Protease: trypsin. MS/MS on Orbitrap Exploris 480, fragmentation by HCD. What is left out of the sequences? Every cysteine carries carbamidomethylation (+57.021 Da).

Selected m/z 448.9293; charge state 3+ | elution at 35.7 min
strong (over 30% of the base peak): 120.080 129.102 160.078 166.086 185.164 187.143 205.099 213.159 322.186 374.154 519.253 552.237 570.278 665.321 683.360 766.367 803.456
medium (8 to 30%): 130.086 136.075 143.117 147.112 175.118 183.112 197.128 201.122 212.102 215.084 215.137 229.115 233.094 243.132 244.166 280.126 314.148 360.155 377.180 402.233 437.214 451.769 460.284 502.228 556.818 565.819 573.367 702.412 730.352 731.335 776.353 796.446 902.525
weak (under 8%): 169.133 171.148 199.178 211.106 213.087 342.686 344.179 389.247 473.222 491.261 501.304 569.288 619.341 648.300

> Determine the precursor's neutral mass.
M = (m/z − 1.00728) × 3 = 1343.766 Da.

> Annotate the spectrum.
mz,ion
187.143,a2
803.456,y7
129.102,y1-H2O
215.137,b2
902.525,y8
565.819,y10²⁺
702.412,y6
573.367,y5
147.112,y1
556.818,y10-H2O²⁺
460.284,y4
402.233,y7²⁺
451.769,y8²⁺
130.086,y1-NH3
197.128,b2-H2O
344.179,b3
389.247,y3
501.304,y9²⁺

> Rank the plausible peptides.
TLEVVTELANKK
Confidence: 99%